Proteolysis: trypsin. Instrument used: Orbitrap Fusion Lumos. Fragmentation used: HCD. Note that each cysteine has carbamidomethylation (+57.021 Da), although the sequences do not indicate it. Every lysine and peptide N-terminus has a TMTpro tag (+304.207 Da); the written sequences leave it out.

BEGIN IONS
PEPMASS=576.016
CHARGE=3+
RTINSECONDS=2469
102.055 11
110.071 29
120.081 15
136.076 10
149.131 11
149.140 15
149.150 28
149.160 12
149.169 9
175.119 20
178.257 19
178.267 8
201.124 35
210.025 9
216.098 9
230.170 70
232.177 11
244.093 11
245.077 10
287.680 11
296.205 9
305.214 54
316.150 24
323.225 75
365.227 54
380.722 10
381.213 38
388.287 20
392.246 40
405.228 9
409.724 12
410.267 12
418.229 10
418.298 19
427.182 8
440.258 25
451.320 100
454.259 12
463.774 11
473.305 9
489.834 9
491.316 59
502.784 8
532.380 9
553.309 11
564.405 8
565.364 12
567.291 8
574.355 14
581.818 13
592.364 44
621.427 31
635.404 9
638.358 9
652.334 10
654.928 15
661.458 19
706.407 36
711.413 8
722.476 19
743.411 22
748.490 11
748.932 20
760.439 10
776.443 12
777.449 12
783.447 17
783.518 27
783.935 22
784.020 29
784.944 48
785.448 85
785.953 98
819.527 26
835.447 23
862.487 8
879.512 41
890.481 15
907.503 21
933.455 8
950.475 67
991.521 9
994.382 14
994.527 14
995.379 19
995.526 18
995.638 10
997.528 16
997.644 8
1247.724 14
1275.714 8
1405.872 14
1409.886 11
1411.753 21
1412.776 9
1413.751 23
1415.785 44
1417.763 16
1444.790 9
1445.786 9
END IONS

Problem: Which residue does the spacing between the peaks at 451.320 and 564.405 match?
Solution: With a residue mass of 113.084, leucine or isoleucine (L/I) matches the gap of 113.085.

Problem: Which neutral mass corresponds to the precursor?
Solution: 1725.026 Da, from (m/z − 1.00728) × 3.

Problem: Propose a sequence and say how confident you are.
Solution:
#1 GRGGAGFPTGLK	high

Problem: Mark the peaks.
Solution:
mz,ion
120.081,immonium F
305.214,whole tag
380.722,b6^2+
410.267,y5^2+
451.320,y1
454.259,b7^2+
502.784,b8^2+
553.309,b9^2+
564.405,y2
581.818,b10^2+
621.427,y3
638.358,b11^2+
722.476,y4
743.411,b6-NH3
760.439,b6
819.527,y5
879.512,a7
890.481,b7-NH3
907.503,b7
1247.724,a11
1275.714,b11

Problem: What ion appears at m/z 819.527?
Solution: The peak at m/z 819.527 comes from y5, that is, the last 5 residues (PTGLK), charge 1+.

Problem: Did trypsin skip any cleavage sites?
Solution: The number of missed sites is 1: after R2.

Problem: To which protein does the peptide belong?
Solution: NADH dehydrogenase [ubiquinone] flavoprotein 1, mitochondrial (Ndufv1, Q91YT0), residues 87 to 98.